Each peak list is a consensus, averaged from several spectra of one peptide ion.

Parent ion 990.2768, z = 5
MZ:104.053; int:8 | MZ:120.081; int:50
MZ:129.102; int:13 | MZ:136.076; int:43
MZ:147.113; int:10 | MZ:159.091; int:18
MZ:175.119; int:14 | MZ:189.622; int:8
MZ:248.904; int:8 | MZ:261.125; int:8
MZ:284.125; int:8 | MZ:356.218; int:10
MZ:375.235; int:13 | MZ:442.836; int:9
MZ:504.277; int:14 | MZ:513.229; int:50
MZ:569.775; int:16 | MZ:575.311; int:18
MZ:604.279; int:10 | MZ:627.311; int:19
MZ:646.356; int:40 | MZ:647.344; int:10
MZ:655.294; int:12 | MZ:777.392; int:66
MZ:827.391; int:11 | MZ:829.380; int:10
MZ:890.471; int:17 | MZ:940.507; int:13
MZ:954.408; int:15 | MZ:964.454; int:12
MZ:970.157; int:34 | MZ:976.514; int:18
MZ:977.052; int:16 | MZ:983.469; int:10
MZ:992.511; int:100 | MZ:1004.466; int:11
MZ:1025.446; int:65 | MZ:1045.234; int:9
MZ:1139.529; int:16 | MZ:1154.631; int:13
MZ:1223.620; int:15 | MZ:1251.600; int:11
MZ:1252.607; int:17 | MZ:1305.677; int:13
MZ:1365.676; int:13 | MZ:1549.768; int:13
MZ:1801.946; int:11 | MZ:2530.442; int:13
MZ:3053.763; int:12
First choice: DGVHTAGAMNALLLPSGN[Deamidated]TFIADTYVNDEPDAEELAEITLMAAETVR [very low] / DGVHTAGAMNALLLPSGNTFIADTYVN[Deamidated]DEPDAEELAEITLMAAETVR [very low]
Ions assigned (first sequence): M immonium (104.053) | F immonium (120.081) | Y immonium (136.076) | y1 (175.119) | int(PDA) (284.125) | y3 (375.235) | y4 (504.277) | b11++ (513.229) | b12++ (569.775) | y5 (575.311) | y6 (646.356) | int(PDAEEL) (655.294) | y7 (777.392) | y8 (890.471) | b10 (954.408) | b11 (1025.446) | a13 (1223.620) | b13 (1251.600) | b13 13C (1252.607)

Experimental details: Sample: Escherichia coli. Peptides were fragmented with HCD.